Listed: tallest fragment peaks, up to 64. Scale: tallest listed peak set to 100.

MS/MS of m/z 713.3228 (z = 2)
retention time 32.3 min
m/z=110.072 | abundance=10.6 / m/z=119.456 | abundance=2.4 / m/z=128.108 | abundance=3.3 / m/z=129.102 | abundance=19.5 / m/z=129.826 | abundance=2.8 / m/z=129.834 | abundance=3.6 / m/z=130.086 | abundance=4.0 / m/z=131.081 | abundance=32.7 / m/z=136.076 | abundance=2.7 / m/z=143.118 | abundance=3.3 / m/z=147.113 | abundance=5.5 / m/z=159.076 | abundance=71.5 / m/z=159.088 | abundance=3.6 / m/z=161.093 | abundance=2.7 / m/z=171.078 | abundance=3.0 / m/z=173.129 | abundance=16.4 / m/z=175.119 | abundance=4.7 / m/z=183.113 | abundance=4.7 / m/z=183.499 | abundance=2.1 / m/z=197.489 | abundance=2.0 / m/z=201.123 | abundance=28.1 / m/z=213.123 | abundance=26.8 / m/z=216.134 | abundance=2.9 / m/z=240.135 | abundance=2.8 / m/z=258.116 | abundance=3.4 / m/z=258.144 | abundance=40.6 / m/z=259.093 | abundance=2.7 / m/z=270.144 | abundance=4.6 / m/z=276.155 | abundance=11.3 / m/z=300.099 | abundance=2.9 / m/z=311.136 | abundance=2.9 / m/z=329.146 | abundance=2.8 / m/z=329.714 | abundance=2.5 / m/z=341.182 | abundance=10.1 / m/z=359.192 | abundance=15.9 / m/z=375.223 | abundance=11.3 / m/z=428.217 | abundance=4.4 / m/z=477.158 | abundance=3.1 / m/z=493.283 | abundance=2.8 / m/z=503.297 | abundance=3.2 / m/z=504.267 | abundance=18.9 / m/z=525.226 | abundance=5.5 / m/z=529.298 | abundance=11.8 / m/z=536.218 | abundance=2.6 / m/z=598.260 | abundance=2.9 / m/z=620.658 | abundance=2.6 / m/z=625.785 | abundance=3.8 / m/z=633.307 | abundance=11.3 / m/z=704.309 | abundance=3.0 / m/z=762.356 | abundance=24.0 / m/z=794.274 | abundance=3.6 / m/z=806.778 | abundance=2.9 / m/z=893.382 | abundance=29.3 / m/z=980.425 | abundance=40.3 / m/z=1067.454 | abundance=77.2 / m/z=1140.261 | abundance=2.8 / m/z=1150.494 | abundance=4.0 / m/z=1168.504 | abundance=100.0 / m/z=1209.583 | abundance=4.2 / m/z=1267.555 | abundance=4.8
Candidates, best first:
1. SAVTSSMEEEVEK | 0.99
Molecular formula: C57H96N14O26S | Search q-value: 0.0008 | Species: Paracoccus denitrificans | Order not fixed by the main ion series: S1-A2
Annotated peaks:
- 129.102: y1-H2O
- 130.086: y1-NH3
- 131.081: a2
- 147.113: y1
- 159.076: b2
- 173.129: VT-CO internal
- 183.113: VT-H2O internal
- 201.123: VT internal
- 240.135: b3-H2O
- 258.144: b3
- 259.093: EE internal
- 276.155: y2
- 341.182: b4-H2O
- 359.192: b4
- 375.223: y3
- 428.217: b5-H2O
- 504.267: y4
- 525.226: y9-H2O++
- 633.307: y5
- 762.356: y6
- 893.382: y7
- 980.425: y8
- 1067.454: y9
- 1150.494: b11
- 1168.504: y10

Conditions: The sample was sourced from Paracoccus denitrificans SD1. The peptides come from proteins digested with trypsin. The mass spectrometer used was Orbitrap Exploris 480, with HCD as the fragmentation method.